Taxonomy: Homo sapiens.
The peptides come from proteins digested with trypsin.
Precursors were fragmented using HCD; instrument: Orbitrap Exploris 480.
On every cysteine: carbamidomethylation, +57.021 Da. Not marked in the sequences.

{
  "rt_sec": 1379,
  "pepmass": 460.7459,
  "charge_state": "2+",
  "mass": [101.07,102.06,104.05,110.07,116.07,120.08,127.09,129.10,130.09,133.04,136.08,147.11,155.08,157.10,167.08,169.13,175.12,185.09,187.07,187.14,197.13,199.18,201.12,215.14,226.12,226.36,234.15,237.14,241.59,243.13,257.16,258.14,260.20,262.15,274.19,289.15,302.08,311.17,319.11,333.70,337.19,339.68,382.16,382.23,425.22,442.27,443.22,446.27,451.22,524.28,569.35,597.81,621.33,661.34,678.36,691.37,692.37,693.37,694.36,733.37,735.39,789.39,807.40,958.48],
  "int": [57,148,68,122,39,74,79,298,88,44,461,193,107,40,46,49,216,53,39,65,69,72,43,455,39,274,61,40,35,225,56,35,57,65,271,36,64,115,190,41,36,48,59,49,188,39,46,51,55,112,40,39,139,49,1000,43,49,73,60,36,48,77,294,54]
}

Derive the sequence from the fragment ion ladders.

Taking the precursor at m/z 460.7459 with its charge of 2+, we get a neutral mass of 919.477 Da.

y series, reading in from the C-terminus, initial value water plus a proton (19.018):
y1 175.12: +156.10 = R
y2 262.15: +87.03 = S
y3 425.22: +163.07 = Y
y4 524.28: +99.06 = V
y5 621.33: +97.05 = P
y6 678.36: +57.03 = G
y7 807.40: +129.04 = E
Last y ion to MH+: 113.08 = L/I

The peptide in the match is LEGPVYSR, at 919.476 Da by calculation. Telling L from I takes more than these masses.

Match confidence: secure
What each peak is:
- y6, 678.36
- imm. Y, 136.08
- a2, 215.14
- y7, 807.40
- b2, 243.13
- y1, 175.12
- y3, 425.22
- imm. E, 102.06
- y5, 621.33
- y5(2+), 311.17
- y4, 524.28
- int(GP), 155.08
- int(GP-28), 127.09
- y7-18, 789.39
- int(PV), 197.13
- y2, 262.15
- y6-17, 661.34
- int(PV-28), 169.13
- y6(2+), 339.68
- int(EG), 187.07